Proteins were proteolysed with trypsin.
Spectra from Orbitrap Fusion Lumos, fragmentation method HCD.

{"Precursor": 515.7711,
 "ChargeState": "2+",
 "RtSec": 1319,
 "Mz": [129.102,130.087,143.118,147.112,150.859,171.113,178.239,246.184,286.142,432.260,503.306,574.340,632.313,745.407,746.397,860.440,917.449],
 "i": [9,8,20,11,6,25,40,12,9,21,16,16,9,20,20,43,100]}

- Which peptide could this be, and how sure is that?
  LGDGNAAWVK (0.99)

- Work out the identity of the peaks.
  129.102 (y1-H2O) | 130.087 (y1-NH3) | 143.118 (a2) | 147.112 (y1) | 171.113 (b2) | 246.184 (y2) | 286.142 (b3) | 432.260 (y3) | 503.306 (y4) | 574.340 (y5) | 745.407 (y7) | 860.440 (y8) | 917.449 (y9)

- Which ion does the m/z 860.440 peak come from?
  m/z 860.440: y8, the last 8 residues (DGNAAWVK), charge 1+.